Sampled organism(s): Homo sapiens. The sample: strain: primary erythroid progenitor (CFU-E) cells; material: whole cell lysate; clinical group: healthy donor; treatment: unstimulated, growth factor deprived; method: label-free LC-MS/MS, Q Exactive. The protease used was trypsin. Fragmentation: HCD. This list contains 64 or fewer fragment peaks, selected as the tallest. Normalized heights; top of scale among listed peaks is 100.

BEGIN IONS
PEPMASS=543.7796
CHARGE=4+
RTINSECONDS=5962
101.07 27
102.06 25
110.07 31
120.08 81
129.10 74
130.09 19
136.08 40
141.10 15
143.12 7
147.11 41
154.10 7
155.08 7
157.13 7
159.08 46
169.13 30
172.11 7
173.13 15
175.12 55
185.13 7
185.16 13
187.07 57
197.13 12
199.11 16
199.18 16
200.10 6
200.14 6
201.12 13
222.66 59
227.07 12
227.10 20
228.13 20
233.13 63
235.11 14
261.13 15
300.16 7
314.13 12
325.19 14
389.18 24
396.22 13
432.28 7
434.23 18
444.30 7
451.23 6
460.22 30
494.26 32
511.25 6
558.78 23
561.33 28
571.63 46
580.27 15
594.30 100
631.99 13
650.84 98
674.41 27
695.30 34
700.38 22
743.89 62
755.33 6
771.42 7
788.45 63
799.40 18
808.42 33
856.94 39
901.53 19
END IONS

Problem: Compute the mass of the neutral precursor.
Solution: 2171.089 Da. Working: subtract the proton mass 1.00728 from the m/z, then multiply by 4.

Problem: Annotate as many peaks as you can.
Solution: 101.07 is Q immonium, 102.06 is E immonium, 110.07 is H immonium, 136.08 is Y immonium, 157.13 is internal LA-28, 172.11 is internal QA-28, 175.12 is y1, 185.13 is internal LA, 197.13 is b2-64, 199.11 is internal PE-28, 200.10 is internal QA, 222.66 is y3^2, 227.10 is internal PE, 233.13 is a2, 261.13 is b2, 314.13 is internal PES, 325.19 is b3-64, 389.18 is b3, 396.22 is b4-64, 434.23 is y10^3, 444.30 is y3, 451.23 is internal LAEH, 460.22 is b4, 494.26 is y7^2, 558.78 is y8^2, 571.63 is y14^3, 594.30 is y9^2, 650.84 is y10^2, 700.38 is y11^2, 743.89 is y12^2, 755.33 is b7-18, 799.40 is y13-18^2, 808.42 is y13^2, 856.94 is y14^2

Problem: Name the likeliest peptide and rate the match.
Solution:
1) M(ox)LQAPESVLAEHYQDLRR: 99%

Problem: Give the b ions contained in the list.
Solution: b2, b3 and b4.

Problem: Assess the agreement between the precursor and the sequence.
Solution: The calculated m/z comes out at 543.7771, for an error of +4.6 ppm.